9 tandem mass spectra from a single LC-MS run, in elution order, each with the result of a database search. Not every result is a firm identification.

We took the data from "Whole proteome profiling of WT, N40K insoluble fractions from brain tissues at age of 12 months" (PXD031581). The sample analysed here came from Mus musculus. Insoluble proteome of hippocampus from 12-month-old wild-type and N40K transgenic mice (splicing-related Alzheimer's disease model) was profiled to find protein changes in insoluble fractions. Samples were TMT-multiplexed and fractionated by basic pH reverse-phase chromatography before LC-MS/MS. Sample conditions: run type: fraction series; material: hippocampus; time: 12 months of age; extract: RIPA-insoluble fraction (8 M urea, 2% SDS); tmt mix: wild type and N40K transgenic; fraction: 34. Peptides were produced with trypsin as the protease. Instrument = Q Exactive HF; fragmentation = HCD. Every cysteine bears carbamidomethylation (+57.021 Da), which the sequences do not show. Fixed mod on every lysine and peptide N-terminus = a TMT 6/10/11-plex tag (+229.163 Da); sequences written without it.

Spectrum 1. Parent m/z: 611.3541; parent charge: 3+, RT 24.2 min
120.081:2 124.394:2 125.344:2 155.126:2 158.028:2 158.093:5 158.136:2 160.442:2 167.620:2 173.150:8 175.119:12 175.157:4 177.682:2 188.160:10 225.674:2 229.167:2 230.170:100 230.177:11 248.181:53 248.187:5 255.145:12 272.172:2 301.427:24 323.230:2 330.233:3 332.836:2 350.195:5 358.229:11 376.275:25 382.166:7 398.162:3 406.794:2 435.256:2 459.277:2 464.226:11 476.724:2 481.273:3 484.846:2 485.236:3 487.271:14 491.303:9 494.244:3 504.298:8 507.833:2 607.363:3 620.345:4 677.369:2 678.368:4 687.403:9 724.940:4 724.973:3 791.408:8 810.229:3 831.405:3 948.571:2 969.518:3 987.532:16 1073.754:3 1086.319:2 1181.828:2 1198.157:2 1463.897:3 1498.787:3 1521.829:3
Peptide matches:
- QEKPVNGEDK isolated at M+1 0.99
Source protein: Protein LSM14 homolog A (Lsm14a, Q8K2F8); Organism: Mus musculus; Order not fixed by the main ion series: P4-V5
Fragment ions:
120.081 2 unknown
124.394 2 unknown
125.344 2 unknown
155.126 2 unknown
158.028 2 unknown
158.093 5 unknown
158.136 2 unknown
160.442 2 unknown
167.620 2 unknown
173.150 8 unknown
175.119 12 unknown
175.157 4 unknown
177.682 2 unknown
188.160 10 unknown
225.674 2 unknown
229.167 2 unknown
230.170 100 cleaved tag
230.177 11 unknown
248.181 53 unknown
248.187 5 unknown
255.145 12 unknown
272.172 2 unknown
301.427 24 unknown
323.230 2 unknown
330.233 3 a1
332.836 2 unknown
350.195 5 unknown
358.229 11 b1
376.275 25 y1
382.166 7 unknown
398.162 3 unknown
406.794 2 unknown
435.256 2 unknown
459.277 2 a2
464.226 11 unknown
476.724 2 unknown
481.273 3 unknown
484.846 2 unknown
485.236 3 unknown
487.271 14 b2
491.303 9 y2
494.244 3 unknown
504.298 8 unknown
507.833 2 unknown
607.363 3 unknown
620.345 4 y3
677.369 2 y4
678.368 4 y4+i
687.403 9 unknown
724.940 4 unknown
724.973 3 unknown
791.408 8 y5
810.229 3 unknown
831.405 3 unknown
948.571 2 unknown
969.518 3 y7-H2O
987.532 16 y7
1073.754 3 unknown
1086.319 2 unknown
1181.828 2 unknown
1198.157 2 unknown
1463.897 3 unknown
1498.787 3 unknown
1521.829 3 unknown

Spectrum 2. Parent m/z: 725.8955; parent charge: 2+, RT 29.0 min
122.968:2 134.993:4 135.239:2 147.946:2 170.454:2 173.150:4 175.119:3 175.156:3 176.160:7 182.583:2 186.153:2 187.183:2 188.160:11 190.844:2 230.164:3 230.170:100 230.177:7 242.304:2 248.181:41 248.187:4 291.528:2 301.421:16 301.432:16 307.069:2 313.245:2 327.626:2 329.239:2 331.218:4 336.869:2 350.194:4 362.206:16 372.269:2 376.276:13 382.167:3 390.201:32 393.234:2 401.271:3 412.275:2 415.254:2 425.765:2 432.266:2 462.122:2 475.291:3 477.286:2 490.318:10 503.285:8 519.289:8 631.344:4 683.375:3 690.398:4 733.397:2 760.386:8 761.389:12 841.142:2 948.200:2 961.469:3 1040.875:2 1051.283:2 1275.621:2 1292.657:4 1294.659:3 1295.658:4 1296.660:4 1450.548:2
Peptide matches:
- CLQEAENK isolated at M+1 0.98
Source protein: Myosin phosphatase Rho-interacting protein (Mprip, Q5SWZ5); Organism: Mus musculus; Order not fixed by the main ion series: A5-E6
Fragment ions:
122.968 2 unknown
134.993 4 unknown
135.239 2 unknown
147.946 2 unknown
170.454 2 unknown
173.150 4 unknown
175.119 3 unknown
175.156 3 unknown
176.160 7 unknown
182.583 2 unknown
186.153 2 unknown
187.183 2 unknown
188.160 11 unknown
190.844 2 unknown
230.164 3 unknown
230.170 100 cleaved tag
230.177 7 unknown
242.304 2 unknown
248.181 41 unknown
248.187 4 unknown
291.528 2 unknown
301.421 16 unknown
301.432 16 unknown
307.069 2 unknown
313.245 2 unknown
327.626 2 unknown
329.239 2 unknown
331.218 4 unknown
336.869 2 unknown
350.194 4 unknown
362.206 16 a1
372.269 2 unknown
376.276 13 y1
382.167 3 unknown
390.201 32 b1
393.234 2 unknown
401.271 3 unknown
412.275 2 unknown
415.254 2 unknown
425.765 2 unknown
432.266 2 unknown
462.122 2 unknown
475.291 3 a2
477.286 2 unknown
490.318 10 y2
503.285 8 b2
519.289 8 unknown
631.344 4 b3
683.375 3 unknown
690.398 4 y4
733.397 2 unknown
760.386 8 b4
761.389 12 b4+i
841.142 2 unknown
948.200 2 unknown
961.469 3 unknown
1040.875 2 unknown
1051.283 2 unknown
1275.621 2 unknown
1292.657 4 unknown
1294.659 3 unknown
1295.658 4 unknown
1296.660 4 unknown
1450.548 2 unknown

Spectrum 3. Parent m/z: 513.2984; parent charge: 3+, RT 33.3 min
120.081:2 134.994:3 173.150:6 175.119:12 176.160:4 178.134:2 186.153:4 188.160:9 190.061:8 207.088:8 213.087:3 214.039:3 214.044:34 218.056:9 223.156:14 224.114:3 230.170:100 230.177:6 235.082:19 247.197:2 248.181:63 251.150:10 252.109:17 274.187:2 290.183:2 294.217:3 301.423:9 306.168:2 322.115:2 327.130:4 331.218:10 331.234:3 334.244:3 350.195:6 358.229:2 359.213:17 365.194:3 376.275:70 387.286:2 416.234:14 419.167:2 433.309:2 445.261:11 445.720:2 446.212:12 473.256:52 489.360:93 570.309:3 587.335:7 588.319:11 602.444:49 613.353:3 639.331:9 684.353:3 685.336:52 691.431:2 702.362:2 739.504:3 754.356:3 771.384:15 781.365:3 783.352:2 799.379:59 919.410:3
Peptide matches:
- EGGPN[+0.9840]NHLLK 0.65
- EGGPNN[+0.9840]HLLK 0.35
The doubt is over which residue is modified.
Source protein: Carboxypeptidase E (Cpe, Q00493); Organism: Mus musculus
Fragment ions under the best match:
120.081 2 unknown
134.994 3 unknown
173.150 6 unknown
175.119 12 unknown
176.160 4 unknown
178.134 2 unknown
186.153 4 unknown
188.160 9 unknown
190.061 8 unknown
207.088 8 unknown
213.087 3 int PN[+0.9840]
214.039 3 unknown
214.044 34 unknown
218.056 9 unknown
223.156 14 int HL-CO
224.114 3 int NH-CO
230.170 100 cleaved tag
230.177 6 unknown
235.082 19 unknown
247.197 2 unknown
248.181 63 unknown
251.150 10 int HL
252.109 17 int NH
274.187 2 unknown
290.183 2 unknown
294.217 3 unknown
301.423 9 unknown
306.168 2 unknown
322.115 2 unknown
327.130 4 int PN[+0.9840]N
331.218 10 a1
331.234 3 unknown
334.244 3 unknown
350.195 6 unknown
358.229 2 unknown
359.213 17 b1
365.194 3 int NHL
376.275 70 y1
387.286 2 unknown
416.234 14 b2
419.167 2 unknown
433.309 2 unknown
445.261 11 a3
445.720 2 unknown
446.212 12 unknown
473.256 52 b3
489.360 93 y2
570.309 3 b4
587.335 7 unknown
588.319 11 unknown
602.444 49 y3
613.353 3 unknown
639.331 9 unknown
684.353 3 unknown
685.336 52 b5
691.431 2 unknown
702.362 2 unknown
739.504 3 y4
754.356 3 unknown
771.384 15 a6
781.365 3 b6-H2O
783.352 2 unknown
799.379 59 b6
919.410 3 b7-NH3

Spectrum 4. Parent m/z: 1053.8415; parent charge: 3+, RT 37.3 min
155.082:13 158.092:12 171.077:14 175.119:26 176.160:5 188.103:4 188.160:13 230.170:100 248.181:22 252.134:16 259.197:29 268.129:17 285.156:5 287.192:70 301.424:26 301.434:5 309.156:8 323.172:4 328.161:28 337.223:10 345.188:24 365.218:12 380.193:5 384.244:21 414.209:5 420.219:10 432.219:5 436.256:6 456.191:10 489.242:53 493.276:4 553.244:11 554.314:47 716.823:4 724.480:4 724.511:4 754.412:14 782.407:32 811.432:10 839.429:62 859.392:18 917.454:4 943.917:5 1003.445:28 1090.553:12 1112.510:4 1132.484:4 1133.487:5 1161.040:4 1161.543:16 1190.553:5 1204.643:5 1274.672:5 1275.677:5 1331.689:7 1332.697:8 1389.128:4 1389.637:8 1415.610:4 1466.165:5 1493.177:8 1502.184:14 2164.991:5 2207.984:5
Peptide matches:
- GPP[+15.9949]GPMGPPGLAGPP[+15.9949]GESGREGSP[+15.9949]GAEGSP[+15.9949]GR 0.70
Fragment ions:
155.082 13 int GP
158.092 12 y1-NH3
171.077 14 int P[+15.9949]G
175.119 26 y1
176.160 5 unknown
188.103 4 unknown
188.160 13 unknown
230.170 100 cleaved tag
248.181 22 unknown
252.134 16 int GPP
259.197 29 a1
268.129 17 int PP[+15.9949]G
285.156 5 unknown
287.192 70 b1
301.424 26 unknown
301.434 5 unknown
309.156 8 int GPPG
323.172 4 unknown
328.161 28 y3-NH3
337.223 10 unknown
345.188 24 y3
365.218 12 int PPGL
380.193 5 unknown
384.244 21 b2
414.209 5 y4-H2O
420.219 10 unknown
432.219 5 y4
436.256 6 int PPGLA
456.191 10 int P[+15.9949]GPMG
489.242 53 y5
493.276 4 int PPGLAG
553.244 11 int PP[+15.9949]GPMG
554.314 47 b4
716.823 4 y15^2
724.480 4 unknown
724.511 4 unknown
754.412 14 a6
782.407 32 b6
811.432 10 a7
839.429 62 b7
859.392 18 y9
917.454 4 unknown
943.917 5 unknown
1003.445 28 y11
1090.553 12 b10
1112.510 4 y24^2
1132.484 4 y12
1133.487 5 y12+i
1161.040 4 y25^2
1161.543 16 unknown
1190.553 5 unknown
1204.643 5 unknown
1274.672 5 b12
1275.677 5 b12+i
1331.689 7 b13
1332.697 8 b13+i
1389.128 4 unknown
1389.637 8 unknown
1415.610 4 y15-NH3
1466.165 5 unknown
1493.177 8 unknown
1502.184 14 unknown
2164.991 5 unknown
2207.984 5 unknown

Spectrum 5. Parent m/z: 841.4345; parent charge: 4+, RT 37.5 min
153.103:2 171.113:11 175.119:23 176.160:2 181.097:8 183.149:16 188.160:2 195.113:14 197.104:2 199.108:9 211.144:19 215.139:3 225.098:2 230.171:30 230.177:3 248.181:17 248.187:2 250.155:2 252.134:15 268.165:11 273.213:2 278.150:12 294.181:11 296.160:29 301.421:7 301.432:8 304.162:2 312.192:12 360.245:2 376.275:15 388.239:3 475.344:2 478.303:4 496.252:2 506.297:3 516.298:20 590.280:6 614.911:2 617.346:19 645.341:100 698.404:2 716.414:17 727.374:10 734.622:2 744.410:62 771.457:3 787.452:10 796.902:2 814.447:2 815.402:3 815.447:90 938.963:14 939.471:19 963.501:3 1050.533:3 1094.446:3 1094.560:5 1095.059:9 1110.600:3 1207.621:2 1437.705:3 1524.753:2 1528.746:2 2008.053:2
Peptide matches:
- GTQEVAPPTPLTPTSHTANTSPRPVSGM[+15.9949]ER isolated at M+1 0.35
- GTQEVAPPTPLTPTSHTANTSP[+15.9949]RPVSGMER isolated at M+1 0.10
- GTQEVAPPTPLTPTSHTANTSPRP[+15.9949]VSGMER isolated at M+1 0.10
- GTQEVAPPTP[+15.9949]LTPTSHTANTSPRPVSGMER isolated at M+1 0.10
The doubt is over which residue is modified.
Fragment ions under the best match:
153.103 2 unknown
171.113 11 int VA
175.119 23 y1
176.160 2 unknown
181.097 8 int PT-H2O
183.149 16 int PL-CO
188.160 2 unknown
195.113 14 int PP
197.104 2 int SH-CO
199.108 9 int PT
211.144 19 int PL
215.139 3 int LT
225.098 2 int SH
230.171 30 cleaved tag
230.177 3 unknown
248.181 17 unknown
248.187 2 unknown
250.155 2 unknown
252.134 15 unknown
268.165 11 int VAP
273.213 2 unknown
278.150 12 int PPT-H2O
294.181 11 int TPL-H2O
296.160 29 int PPT
301.421 7 unknown
301.432 8 unknown
304.162 2 y2
312.192 12 int TPL
360.245 2 a2
376.275 15 unknown
388.239 3 b2
475.344 2 unknown
478.303 4 unknown
496.252 2 unknown
506.297 3 int PPTPL
516.298 20 b3
590.280 6 unknown
614.911 2 unknown
617.346 19 a4
645.341 100 b4
698.404 2 unknown
716.414 17 a5
727.374 10 y7-CH4SO
734.622 2 unknown
744.410 62 b5
771.457 3 unknown
787.452 10 a6
796.902 2 unknown
814.447 2 unknown
815.402 3 unknown
815.447 90 b6
938.963 14 unknown
939.471 19 unknown
963.501 3 unknown
1050.533 3 unknown
1094.446 3 unknown
1094.560 5 unknown
1095.059 9 unknown
1110.600 3 b9
1207.621 2 unknown
1437.705 3 unknown
1524.753 2 unknown
1528.746 2 unknown
2008.053 2 unknown

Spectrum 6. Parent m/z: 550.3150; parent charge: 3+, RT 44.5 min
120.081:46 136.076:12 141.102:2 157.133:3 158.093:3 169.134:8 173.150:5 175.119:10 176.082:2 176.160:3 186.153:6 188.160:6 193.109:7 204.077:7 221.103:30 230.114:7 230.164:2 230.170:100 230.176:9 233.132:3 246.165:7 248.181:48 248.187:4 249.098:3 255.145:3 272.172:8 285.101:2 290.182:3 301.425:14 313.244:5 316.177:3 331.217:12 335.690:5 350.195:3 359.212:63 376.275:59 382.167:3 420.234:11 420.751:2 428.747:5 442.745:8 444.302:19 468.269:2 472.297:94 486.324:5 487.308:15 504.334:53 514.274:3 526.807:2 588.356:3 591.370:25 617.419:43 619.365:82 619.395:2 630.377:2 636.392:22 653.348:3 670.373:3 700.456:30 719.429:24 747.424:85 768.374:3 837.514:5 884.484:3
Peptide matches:
- ELFQHM[+15.9949]LQK isolated at M+1 0.99
Source protein: Alpha-tubulin N-acetyltransferase 1 (Atat1, Q8K341); Organism: Mus musculus; Order not fixed by the main ion series: none
Fragment ions:
120.081 46 imm F
136.076 12 unknown
141.102 2 unknown
157.133 3 unknown
158.093 3 unknown
169.134 8 unknown
173.150 5 unknown
175.119 10 unknown
176.082 2 unknown
176.160 3 unknown
186.153 6 unknown
188.160 6 unknown
193.109 7 unknown
204.077 7 unknown
221.103 30 unknown
230.114 7 unknown
230.164 2 unknown
230.170 100 cleaved tag
230.176 9 unknown
233.132 3 unknown
246.165 7 unknown
248.181 48 unknown
248.187 4 unknown
249.098 3 unknown
255.145 3 unknown
272.172 8 unknown
285.101 2 int HM[+15.9949]
290.182 3 unknown
301.425 14 unknown
313.244 5 unknown
316.177 3 unknown
331.217 12 a1
335.690 5 unknown
350.195 3 unknown
359.212 63 b1
376.275 59 y1
382.167 3 unknown
420.234 11 unknown
420.751 2 unknown
428.747 5 unknown
442.745 8 b5^2
444.302 19 a2
468.269 2 unknown
472.297 94 b2
486.324 5 y2-H2O
487.308 15 y2-NH3
504.334 53 y2
514.274 3 unknown
526.807 2 unknown
588.356 3 unknown
591.370 25 a3
617.419 43 y3
619.365 82 b3
619.395 2 unknown
630.377 2 unknown
636.392 22 unknown
653.348 3 unknown
670.373 3 unknown
700.456 30 y4-CH4SO
719.429 24 a4
747.424 85 b4
768.374 3 unknown
837.514 5 y5-CH4SO
884.484 3 b5

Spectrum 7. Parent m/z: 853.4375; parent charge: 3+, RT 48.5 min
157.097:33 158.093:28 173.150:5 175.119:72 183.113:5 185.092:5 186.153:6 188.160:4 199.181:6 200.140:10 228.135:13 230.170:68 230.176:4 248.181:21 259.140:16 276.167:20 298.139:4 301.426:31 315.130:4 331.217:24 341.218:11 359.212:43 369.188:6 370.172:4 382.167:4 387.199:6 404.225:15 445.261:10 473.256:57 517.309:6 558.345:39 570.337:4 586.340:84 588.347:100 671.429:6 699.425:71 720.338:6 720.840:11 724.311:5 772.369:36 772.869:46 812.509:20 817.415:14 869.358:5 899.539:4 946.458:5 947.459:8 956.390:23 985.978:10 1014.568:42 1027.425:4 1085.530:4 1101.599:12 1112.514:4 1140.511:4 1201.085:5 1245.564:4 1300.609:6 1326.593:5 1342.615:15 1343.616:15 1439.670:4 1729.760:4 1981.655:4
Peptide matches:
- ENLLLSDSPPCRENDAIQTR isolated at M+1 0.99
Source protein: Rho-associated protein kinase 2 (Rock2, P70336); Organism: Mus musculus; Order not fixed by the main ion series: P9-R12, N14-D15
Fragment ions:
157.097 33 int SP-CO
158.093 28 y1-NH3
173.150 5 unknown
175.119 72 y1
183.113 5 unknown
185.092 5 int SP
186.153 6 unknown
188.160 4 unknown
199.181 6 unknown
200.140 10 int NL-CO
228.135 13 int NL
230.170 68 cleaved tag
230.176 4 unknown
248.181 21 unknown
259.140 16 y2-NH3
276.167 20 y2
298.139 4 unknown
301.426 31 unknown
315.130 4 unknown
331.217 24 a1
341.218 11 int NLL
359.212 43 b1
369.188 6 unknown
370.172 4 unknown
382.167 4 unknown
387.199 6 y3-NH3
404.225 15 y3
445.261 10 a2
473.256 57 b2
517.309 6 y4
558.345 39 a3
570.337 4 y5-H2O
586.340 84 b3
588.347 100 y5
671.429 6 a4
699.425 71 b4
720.338 6 y12-NH3^2
720.840 11 y12-NH3^2+i
724.311 5 unknown
772.369 36 y13^2
772.869 46 y13^2+i
812.509 20 b5
817.415 14 y7
869.358 5 unknown
899.539 4 b6
946.458 5 y8
947.459 8 y8+i
956.390 23 unknown
985.978 10 unknown
1014.568 42 b7
1027.425 4 unknown
1085.530 4 y9-NH3
1101.599 12 b8
1112.514 4 unknown
1140.511 4 unknown
1201.085 5 unknown
1245.564 4 y10-NH3
1300.609 6 unknown
1326.593 5 unknown
1342.615 15 y11-NH3
1343.616 15 y11-NH3+i
1439.670 4 y12-NH3
1729.760 4 unknown
1981.655 4 unknown

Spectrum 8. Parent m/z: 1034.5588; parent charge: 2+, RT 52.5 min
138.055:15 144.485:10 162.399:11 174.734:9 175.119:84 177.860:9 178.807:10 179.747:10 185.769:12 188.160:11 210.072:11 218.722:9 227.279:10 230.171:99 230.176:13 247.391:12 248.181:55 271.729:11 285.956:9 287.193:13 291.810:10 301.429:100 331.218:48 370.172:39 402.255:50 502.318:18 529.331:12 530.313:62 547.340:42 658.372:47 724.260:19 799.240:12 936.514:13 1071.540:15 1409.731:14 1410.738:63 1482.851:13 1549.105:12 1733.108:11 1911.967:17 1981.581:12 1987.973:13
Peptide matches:
- TAQQPAGLALENVASPDR isolated at M+1 0.90
Source protein: Junctional cadherin 5-associated protein (Jcad, Q5DTX6); Organism: Mus musculus; Order not fixed by the main ion series: P5-L8, A9-D17
Fragment ions:
138.055 15 unknown
144.485 10 unknown
162.399 11 unknown
174.734 9 unknown
175.119 84 y1
177.860 9 unknown
178.807 10 unknown
179.747 10 unknown
185.769 12 unknown
188.160 11 unknown
210.072 11 unknown
218.722 9 unknown
227.279 10 unknown
230.171 99 cleaved tag
230.176 13 unknown
247.391 12 unknown
248.181 55 unknown
271.729 11 unknown
285.956 9 unknown
287.193 13 unknown
291.810 10 unknown
301.429 100 unknown
331.218 48 b1
370.172 39 y3-NH3
402.255 50 b2
502.318 18 a3
529.331 12 unknown
530.313 62 b3
547.340 42 unknown
658.372 47 b4
724.260 19 unknown
799.240 12 unknown
936.514 13 unknown
1071.540 15 y10
1409.731 14 y14
1410.738 63 y14+i
1482.851 13 unknown
1549.105 12 unknown
1733.108 11 unknown
1911.967 17 unknown
1981.581 12 unknown
1987.973 13 unknown

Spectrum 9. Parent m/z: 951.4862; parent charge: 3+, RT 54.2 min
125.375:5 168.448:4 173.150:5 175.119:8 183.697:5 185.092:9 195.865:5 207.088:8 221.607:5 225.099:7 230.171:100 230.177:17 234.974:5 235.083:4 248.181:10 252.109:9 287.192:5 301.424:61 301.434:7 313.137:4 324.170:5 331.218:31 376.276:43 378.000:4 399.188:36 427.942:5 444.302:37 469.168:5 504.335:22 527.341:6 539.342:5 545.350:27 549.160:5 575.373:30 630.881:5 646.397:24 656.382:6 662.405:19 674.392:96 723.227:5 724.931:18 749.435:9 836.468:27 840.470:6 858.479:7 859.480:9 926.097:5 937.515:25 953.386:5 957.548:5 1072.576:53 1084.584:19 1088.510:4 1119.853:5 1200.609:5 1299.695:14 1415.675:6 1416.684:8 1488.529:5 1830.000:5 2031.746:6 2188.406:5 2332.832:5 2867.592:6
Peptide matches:
- TLTEPSVDLNHSEDFTSSSAQK isolated at M+1 0.99
Source protein: Rapamycin-insensitive companion of mTOR (Rictor, Q6QI06); Organism: Mus musculus; Order not fixed by the main ion series: P5-S6, L9-N10, S12-D14
Fragment ions:
125.375 5 unknown
168.448 4 unknown
173.150 5 unknown
175.119 8 unknown
183.697 5 unknown
185.092 9 int PS
195.865 5 unknown
207.088 8 int HS-H2O
221.607 5 unknown
225.099 7 int HS
230.171 100 cleaved tag
230.177 17 unknown
234.974 5 unknown
235.083 4 unknown
248.181 10 unknown
252.109 9 int NH
287.192 5 unknown
301.424 61 unknown
301.434 7 unknown
313.137 4 unknown
324.170 5 unknown
331.218 31 b1
376.276 43 y1
378.000 4 unknown
399.188 36 int PSVD
427.942 5 unknown
444.302 37 b2
469.168 5 int HSED
504.335 22 y2
527.341 6 b3-H2O
539.342 5 unknown
545.350 27 b3
549.160 5 unknown
575.373 30 y3
630.881 5 unknown
646.397 24 a4
656.382 6 b4-H2O
662.405 19 y4
674.392 96 b4
723.227 5 unknown
724.931 18 unknown
749.435 9 y5
836.468 27 y6
840.470 6 b6-H2O
858.479 7 b6
859.480 9 b6+i
926.097 5 unknown
937.515 25 y7
953.386 5 unknown
957.548 5 b7
1072.576 53 b8
1084.584 19 y8
1088.510 4 unknown
1119.853 5 unknown
1200.609 5 unknown
1299.695 14 b10
1415.675 6 y11
1416.684 8 y11+i
1488.529 5 unknown
1830.000 5 unknown
2031.746 6 unknown
2188.406 5 unknown
2332.832 5 unknown
2867.592 6 unknown